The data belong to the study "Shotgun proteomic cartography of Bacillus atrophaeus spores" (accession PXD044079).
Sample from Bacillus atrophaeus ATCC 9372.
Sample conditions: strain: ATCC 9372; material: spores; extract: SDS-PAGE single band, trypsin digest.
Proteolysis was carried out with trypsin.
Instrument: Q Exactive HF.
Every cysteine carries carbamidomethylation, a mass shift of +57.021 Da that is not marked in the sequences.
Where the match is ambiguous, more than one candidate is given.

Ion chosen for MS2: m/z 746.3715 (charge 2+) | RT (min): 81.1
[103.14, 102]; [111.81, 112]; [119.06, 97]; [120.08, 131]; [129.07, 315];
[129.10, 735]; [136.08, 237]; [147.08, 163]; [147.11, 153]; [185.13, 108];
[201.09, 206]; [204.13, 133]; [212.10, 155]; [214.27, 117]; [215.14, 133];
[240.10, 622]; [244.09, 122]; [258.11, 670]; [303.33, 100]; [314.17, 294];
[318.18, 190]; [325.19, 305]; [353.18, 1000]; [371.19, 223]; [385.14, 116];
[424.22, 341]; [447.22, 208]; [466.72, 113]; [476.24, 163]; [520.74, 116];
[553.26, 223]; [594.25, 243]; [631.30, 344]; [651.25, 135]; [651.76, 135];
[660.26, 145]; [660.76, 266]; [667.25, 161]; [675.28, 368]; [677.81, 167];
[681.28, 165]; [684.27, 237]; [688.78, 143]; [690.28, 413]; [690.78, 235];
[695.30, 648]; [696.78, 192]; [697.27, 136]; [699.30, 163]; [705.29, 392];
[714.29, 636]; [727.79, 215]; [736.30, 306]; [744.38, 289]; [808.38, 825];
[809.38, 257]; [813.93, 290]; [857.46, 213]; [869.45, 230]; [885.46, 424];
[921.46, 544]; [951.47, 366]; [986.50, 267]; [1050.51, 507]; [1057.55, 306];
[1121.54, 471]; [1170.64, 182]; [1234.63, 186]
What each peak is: 147.11 is y_1+, 204.13 is y_2+, 318.18 is y_3+, 447.22 is y_4+, 594.25 is y_5+, 695.30 is y_6+, 808.38 is y_7+, 921.46 is y_8+, 1050.51 is y_9+, 1121.54 is y_10+, 1234.63 is y_11+, 258.11 is b_2+, 371.19 is b_3+, 129.10 is y_1-H2O+, 631.30 is y_6-CH4SO+, 1057.55 is y_10-CH4SO+, 1170.64 is y_11-CH4SO+, 240.10 is b_2-H2O+, 353.18 is b_3-H2O+, 424.22 is b_4-H2O+, 553.26 is b_5-H2O+, 314.17 is int LAE
Match: EQLAEIITM[Oxidation]ENGK
Certainty: firm
PTMs: oxidation on M9
Formula: C62H106N16O24S
Monoisotopic mass: 1490.7287 Da
Mass error: -0.1 ppm
Protein's organism: Bacillus atrophaeus
Measured neutral mass: 1490.728 Da
Residues the ladder does not order: E1-Q2